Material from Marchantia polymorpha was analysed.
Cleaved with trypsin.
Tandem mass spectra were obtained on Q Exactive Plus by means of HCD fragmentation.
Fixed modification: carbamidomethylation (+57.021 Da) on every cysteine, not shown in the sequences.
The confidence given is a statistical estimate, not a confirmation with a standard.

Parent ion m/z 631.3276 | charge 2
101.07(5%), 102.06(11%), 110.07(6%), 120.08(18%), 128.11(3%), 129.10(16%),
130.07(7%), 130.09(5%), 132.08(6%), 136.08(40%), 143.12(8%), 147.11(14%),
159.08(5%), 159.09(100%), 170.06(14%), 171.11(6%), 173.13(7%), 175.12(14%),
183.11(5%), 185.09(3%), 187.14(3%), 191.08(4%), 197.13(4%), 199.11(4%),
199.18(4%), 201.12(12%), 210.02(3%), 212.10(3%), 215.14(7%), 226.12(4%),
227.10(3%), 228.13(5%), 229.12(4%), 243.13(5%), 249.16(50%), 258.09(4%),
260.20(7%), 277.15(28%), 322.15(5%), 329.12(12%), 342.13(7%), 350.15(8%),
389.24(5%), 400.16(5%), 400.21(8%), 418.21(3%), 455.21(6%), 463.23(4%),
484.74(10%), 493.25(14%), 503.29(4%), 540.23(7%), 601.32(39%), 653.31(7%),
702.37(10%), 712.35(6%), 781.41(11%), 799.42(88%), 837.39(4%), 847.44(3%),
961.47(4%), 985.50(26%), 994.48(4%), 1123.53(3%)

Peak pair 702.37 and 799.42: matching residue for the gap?
Gap: 97.05 | Match: proline (P) | Residue mass: 97.05

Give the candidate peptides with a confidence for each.
1. IYWPTPDEIK (0.99)

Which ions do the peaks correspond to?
{"159.09": "imm. W", "799.42": "y7", "249.16": "a2", "136.08": "imm. Y", "601.32": "y5", "277.15": "b2", "985.50": "y8", "129.10": "y1-H2O", "493.25": "y8^2", "147.11": "y1", "781.41": "y7-H2O", "102.06": "imm. E", "484.74": "y8-NH3^2", "702.37": "y6", "350.15": "int(YW)", "400.21": "y7^2", "215.14": "int(EI-CO)", "342.13": "int(PDE)", "653.31": "int(PTPDEI)", "540.23": "int(PTPDE)", "260.20": "y2", "455.21": "int(PDEI)", "171.11": "int(PT-CO)", "389.24": "y3", "322.15": "int(YW-CO)", "130.09": "y1-NH3", "243.13": "int(EI)", "463.23": "b3", "199.11": "int(PT)"}

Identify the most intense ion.
Peak m/z 159.09 -> imm. W: the immonium ion of tryptophan.

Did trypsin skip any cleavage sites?
None present.

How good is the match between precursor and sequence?
The m/z calculates to 631.3268, so the error is +1.3 ppm.

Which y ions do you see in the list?
y1, y2, y3, y5, y6, y7 and y8.